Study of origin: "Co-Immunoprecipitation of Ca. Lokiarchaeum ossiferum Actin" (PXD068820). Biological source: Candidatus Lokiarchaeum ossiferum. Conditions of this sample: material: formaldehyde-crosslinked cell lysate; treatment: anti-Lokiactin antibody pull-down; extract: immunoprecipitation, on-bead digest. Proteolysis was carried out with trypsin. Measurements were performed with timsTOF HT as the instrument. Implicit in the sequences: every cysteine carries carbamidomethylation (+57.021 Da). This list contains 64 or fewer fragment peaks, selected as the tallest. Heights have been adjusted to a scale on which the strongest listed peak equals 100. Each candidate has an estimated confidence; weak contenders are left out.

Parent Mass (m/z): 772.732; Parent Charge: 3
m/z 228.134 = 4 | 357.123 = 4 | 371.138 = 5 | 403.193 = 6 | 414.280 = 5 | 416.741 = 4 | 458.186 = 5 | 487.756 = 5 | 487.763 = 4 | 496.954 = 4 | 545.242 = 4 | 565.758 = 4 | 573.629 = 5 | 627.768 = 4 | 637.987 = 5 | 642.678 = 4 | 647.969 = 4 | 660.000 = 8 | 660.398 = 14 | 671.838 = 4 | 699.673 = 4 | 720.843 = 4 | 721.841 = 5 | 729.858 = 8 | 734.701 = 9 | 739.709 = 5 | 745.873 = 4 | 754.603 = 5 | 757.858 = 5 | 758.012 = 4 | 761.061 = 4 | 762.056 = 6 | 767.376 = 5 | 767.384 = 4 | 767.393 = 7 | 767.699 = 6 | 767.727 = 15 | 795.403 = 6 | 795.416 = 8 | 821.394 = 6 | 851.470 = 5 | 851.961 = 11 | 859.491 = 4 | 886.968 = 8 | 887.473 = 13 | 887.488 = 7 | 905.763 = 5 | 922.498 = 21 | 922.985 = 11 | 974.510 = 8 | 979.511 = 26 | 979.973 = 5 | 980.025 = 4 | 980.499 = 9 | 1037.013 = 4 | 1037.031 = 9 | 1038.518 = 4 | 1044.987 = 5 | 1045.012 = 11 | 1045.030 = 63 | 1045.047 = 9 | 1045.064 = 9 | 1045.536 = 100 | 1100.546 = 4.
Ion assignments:
ion	m/z
b(2)	228.13
y(9)++	487.76
y(6)	660.40
b(12)++	671.84
b(13)-NH3++	720.84
y(20)+++	739.71
y(15)++	851.47
y(8)	859.49
y(16)++	886.97
y(16)++ iso1	887.47
y(17)++	922.50
y(9)	974.51
y(18)++	979.51
y(19)++	1045.03
y(19)++ iso1	1045.54
y(20)-NH3++	1100.55
Putative IDs:
  VQMNAALTREDLDQALASIEK	good, 90%
Modifications: none; Chemical formula: C97H166N28O35S; Monoisotopic mass: 2315.1791 Da; Bond coverage: 9 of 20; Organism: Candidatus Lokiarchaeum; Measured neutral mass: 2315.174 Da; Residues whose order the peaks leave open: L7-L12, Q14-A15, L16-K21